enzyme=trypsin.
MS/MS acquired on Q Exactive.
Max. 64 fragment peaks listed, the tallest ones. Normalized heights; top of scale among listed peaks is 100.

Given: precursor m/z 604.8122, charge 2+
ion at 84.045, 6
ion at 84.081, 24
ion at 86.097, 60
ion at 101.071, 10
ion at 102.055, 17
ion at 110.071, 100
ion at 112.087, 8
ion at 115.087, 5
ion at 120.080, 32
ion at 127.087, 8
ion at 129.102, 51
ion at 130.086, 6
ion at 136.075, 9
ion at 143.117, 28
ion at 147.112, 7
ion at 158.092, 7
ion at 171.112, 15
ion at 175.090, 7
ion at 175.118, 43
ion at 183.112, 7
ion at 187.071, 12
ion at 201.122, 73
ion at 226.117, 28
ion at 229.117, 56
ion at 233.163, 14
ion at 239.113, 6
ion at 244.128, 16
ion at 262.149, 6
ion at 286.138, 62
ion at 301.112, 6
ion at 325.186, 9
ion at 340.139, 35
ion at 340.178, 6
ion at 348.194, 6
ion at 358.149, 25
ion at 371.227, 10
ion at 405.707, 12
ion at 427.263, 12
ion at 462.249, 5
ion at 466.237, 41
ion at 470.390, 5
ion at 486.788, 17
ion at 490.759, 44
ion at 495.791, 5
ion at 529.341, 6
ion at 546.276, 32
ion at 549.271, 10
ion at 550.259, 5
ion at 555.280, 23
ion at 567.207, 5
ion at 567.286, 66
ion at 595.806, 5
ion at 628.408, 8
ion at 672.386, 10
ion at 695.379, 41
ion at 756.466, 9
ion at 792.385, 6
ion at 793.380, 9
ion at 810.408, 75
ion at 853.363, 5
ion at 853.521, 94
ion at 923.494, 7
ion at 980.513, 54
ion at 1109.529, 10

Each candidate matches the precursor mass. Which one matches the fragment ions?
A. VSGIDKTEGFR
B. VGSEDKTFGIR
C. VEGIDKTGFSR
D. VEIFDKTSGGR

Best fit: C

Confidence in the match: 0.99
Peak assignments: y7 at 810.408, a2 at 201.122, y5 at 567.286, b3 at 286.138, imm(L/I) at 86.097, b2 at 229.117, y9 at 980.513, y9^2 at 490.759, y1 at 175.118, y4 at 466.237, y6 at 695.379, y10-H2O^2 at 546.276, imm(F) at 120.080, int GI-CO at 143.117, imm(K-NH3) at 84.081, y10^2 at 555.280, imm(E) at 102.055, int DK at 244.128, int GI at 171.112, int EG at 187.071, y7^2 at 405.707, y5-H2O at 549.271, y7-NH3 at 793.380, imm(R-NH3) at 112.087, y1-NH3 at 158.092, y8 at 923.494, y6^2 at 348.194, y2 at 262.149, imm(E-H2O) at 84.045, y5-NH3 at 550.259, y8^2 at 462.249, parent-H2O^2 at 595.806